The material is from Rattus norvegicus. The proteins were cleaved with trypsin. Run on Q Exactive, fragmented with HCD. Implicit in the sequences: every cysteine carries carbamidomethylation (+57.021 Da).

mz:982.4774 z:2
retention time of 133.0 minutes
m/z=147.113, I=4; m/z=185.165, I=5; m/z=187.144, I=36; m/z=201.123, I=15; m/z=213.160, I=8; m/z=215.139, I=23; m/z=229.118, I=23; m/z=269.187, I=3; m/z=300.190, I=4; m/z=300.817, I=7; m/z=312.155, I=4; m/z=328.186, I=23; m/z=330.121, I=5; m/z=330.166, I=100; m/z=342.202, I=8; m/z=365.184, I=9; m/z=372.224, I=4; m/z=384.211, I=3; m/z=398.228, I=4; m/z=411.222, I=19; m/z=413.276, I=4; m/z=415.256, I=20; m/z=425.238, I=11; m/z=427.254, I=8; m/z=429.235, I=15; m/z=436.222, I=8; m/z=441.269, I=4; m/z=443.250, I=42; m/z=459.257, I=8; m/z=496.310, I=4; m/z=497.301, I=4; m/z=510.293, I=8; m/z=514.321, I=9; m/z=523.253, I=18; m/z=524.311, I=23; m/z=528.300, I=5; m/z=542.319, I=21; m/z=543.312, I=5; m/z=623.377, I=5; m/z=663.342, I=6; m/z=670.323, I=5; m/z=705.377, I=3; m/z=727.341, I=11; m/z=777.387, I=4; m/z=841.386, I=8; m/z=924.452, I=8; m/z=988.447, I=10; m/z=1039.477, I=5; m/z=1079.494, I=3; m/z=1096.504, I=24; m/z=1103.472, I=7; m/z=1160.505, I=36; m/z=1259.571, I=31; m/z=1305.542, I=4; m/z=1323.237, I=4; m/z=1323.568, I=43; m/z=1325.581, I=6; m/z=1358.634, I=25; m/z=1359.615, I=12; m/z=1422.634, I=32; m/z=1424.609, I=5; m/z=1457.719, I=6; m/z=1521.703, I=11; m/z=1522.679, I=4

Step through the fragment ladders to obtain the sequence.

Precursor at m/z 982.4774 and 2+, hence neutral mass 1962.940 Da.

Starting from water plus a proton (19.018), the y series reads from the C-terminus:
y1 147.113: +128.095 = K
y3 365.184: +218.071 = a gap, perhaps A + M(+15.99), or M + S
y4 436.222: +71.038 = A
y5 523.253: +87.031 = S
y6 670.323: +147.070 = F
y7 727.341: +57.018 = G
y8 841.386: +114.045 = N
y9 988.447: +147.061 = F
y10 1103.472: +115.025 = D
y11 1160.505: +57.033 = G
y12 1323.568: +163.063 = Y
y13 1422.634: +99.066 = V
y14 1521.703: +99.069 = V
From: last y ion; to: whole peptide (MH+); difference: 442.24 = an unresolved gap

b ions read from the N-terminal end; the starting point is a proton (1.007):
b2 215.139: +214.132 = a gap, perhaps L/I + T
b3 330.166: +115.027 = D
b4 443.250: +113.084 = L/I
b5 542.319: +99.069 = V

Together the steps give [214.132]DLVVYGDFNGFSA[218.071]K, with each open stretch written as its mass. I and L are not distinguished.

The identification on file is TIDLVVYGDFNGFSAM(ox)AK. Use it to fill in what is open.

214.132 = TI (calculated 214.132)
218.071 = M(ox)A (calculated 218.073)
Total: 1962.940 Da calculated, 1962.940 Da from the precursor.

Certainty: firm, 99%
Peak assignments: 147.113 is y1, 365.184 is y3, 436.222 is y4, 523.253 is y5, 670.323 is y6, 727.341 is y7, 841.386 is y8, 988.447 is y9, 1103.472 is y10, 1160.505 is y11, 1323.568 is y12, 1422.634 is y13, 1521.703 is y14, 215.139 is b2, 330.166 is b3, 443.250 is b4, 542.319 is b5, 201.123 is y2-NH3, 372.224 is y4-CH4SO, 459.257 is y5-CH4SO, 663.342 is y7-CH4SO, 777.387 is y8-CH4SO, 924.452 is y9-CH4SO, 1039.477 is y10-CH4SO, 1096.504 is y11-CH4SO, 1259.571 is y12-CH4SO, 1358.634 is y13-CH4SO, 312.155 is b3-H2O, 425.238 is b4-H2O, 524.311 is b5-H2O, 623.377 is b6-H2O, 187.144 is a2, 415.256 is a4, 514.321 is a5, 185.165 is int. LV-CO, 213.160 is int. LV, 229.118 is int. ID, 328.186 is int. DLV, 342.202 is int. IDL, 427.254 is int. DLVV, 441.269 is int. IDLV